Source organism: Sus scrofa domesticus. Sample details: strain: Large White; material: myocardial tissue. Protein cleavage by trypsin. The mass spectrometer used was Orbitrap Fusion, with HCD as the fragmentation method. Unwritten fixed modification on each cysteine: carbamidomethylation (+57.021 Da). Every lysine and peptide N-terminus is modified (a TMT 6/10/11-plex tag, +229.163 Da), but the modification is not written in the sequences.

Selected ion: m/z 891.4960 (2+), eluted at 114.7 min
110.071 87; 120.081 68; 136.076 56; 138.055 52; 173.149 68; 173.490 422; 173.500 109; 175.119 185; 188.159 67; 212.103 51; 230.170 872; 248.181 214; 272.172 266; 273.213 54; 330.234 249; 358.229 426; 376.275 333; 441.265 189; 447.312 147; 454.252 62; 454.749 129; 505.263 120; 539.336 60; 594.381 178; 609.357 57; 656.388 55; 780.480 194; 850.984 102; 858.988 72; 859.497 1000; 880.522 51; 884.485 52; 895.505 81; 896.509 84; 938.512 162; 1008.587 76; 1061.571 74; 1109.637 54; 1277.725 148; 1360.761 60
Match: QM[Oxidation]PATIDSVFAK
Certainty: 0.99
Other possibilities: none in contention
PTMs: oxidation on M2
Intensity explained: 66%
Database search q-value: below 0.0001
Measured neutral mass: 1780.977 Da
Assignments:
110.071 87 <none>; 120.081 68 <Imm-F>; 136.076 56 <none>; 138.055 52 <none>; 173.149 68 <none>; 173.490 422 <none>; 173.500 109 <none>; 175.119 185 <none>; 188.159 67 <none>; 212.103 51 <none>; 230.170 872 <tag ion>; 248.181 214 <none>; 272.172 266 <none>; 273.213 54 <none>; 330.234 249 <a1>; 358.229 426 <b1>; 376.275 333 <y1>; 441.265 189 <b2-CH4SO>; 447.312 147 <y2>; 454.252 62 <none>; 454.749 129 <none>; 505.263 120 <b2>; 539.336 60 <none>; 594.381 178 <y3>; 609.357 57 <b4-CH4SO>; 656.388 55 <none>; 780.480 194 <y5>; 850.984 102 <none>; 858.988 72 <none>; 859.497 1000 <parent-CH4SO^2+>; 880.522 51 <none>; 884.485 52 <none>; 895.505 81 <y6>; 896.509 84 <y6 13C>; 938.512 162 <b7-CH4SO>; 1008.587 76 <y7>; 1061.571 74 <none>; 1109.637 54 <y8>; 1277.725 148 <y10>; 1360.761 60 <y11-CH4SO>